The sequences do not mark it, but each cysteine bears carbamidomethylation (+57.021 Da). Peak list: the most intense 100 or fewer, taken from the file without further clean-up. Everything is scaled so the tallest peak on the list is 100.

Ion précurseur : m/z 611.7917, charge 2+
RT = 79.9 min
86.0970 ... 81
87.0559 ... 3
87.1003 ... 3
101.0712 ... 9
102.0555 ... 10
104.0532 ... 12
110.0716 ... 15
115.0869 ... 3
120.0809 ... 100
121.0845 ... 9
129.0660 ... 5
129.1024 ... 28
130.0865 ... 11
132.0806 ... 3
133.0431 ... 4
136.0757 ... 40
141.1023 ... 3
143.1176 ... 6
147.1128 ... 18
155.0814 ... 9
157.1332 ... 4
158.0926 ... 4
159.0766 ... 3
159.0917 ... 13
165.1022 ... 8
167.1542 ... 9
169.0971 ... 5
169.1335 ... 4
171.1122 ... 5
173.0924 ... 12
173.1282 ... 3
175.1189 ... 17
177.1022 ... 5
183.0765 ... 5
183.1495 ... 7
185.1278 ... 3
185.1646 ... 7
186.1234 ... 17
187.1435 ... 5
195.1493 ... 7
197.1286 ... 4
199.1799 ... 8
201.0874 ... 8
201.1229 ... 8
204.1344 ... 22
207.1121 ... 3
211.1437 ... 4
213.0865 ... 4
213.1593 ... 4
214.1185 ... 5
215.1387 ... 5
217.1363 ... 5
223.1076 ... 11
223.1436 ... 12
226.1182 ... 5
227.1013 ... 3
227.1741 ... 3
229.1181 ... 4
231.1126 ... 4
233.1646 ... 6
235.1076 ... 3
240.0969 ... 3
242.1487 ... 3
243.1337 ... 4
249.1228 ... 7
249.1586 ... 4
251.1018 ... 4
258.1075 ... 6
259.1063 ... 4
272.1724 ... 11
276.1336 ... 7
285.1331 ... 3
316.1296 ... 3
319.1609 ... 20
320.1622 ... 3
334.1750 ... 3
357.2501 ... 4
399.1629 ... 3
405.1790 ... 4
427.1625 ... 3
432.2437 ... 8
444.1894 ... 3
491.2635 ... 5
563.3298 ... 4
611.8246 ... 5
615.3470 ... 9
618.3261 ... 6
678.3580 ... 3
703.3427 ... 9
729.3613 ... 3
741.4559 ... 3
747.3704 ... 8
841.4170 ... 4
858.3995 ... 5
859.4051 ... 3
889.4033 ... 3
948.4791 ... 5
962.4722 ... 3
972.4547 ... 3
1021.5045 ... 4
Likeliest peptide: EAFQEWIDGK
Certainty: 0.99
Next best: -
PTMs: none
Chemical formula: C56H79N13O18
Error: +1.8 ppm
Share of listed intensity explained: 53%
Cleavages seen: 7 of 9
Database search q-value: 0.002
Precursor neutral mass: 1221.569 Da
Matched peaks: imm(F) at 120.08, imm(L/I) at 86.10, y1-H2O at 129.10, y2 at 204.13, y3 at 319.16, y1 at 147.11, y2-H2O at 186.12, imm(W) at 159.09, a2 at 173.09, y1-NH3 at 130.09, a1 at 102.06, imm(Q) at 101.07, imm(F) iso1 at 121.08, b2 at 201.09, y6 at 747.37, y4 at 432.24, internal-ID-CO at 201.12, internal-FQ at 276.13, y5 at 618.33, internal-QE at 258.11, y7-NH3 at 858.40, b2-H2O at 183.08, internal-ID at 229.12, internal-FQE at 405.18, internal-EW at 316.13, y3 iso1 at 320.16, imm(L/I) iso1 at 87.10, internal-QE-H2O at 240.10, y6-H2O at 729.36, y7-NH3 iso1 at 859.41, internal-QEW at 444.19

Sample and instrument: The sample: organism: human gut metagenome; material: feces. Protease for the digest: trypsin. What were the spectra measured on? Q Exactive HF.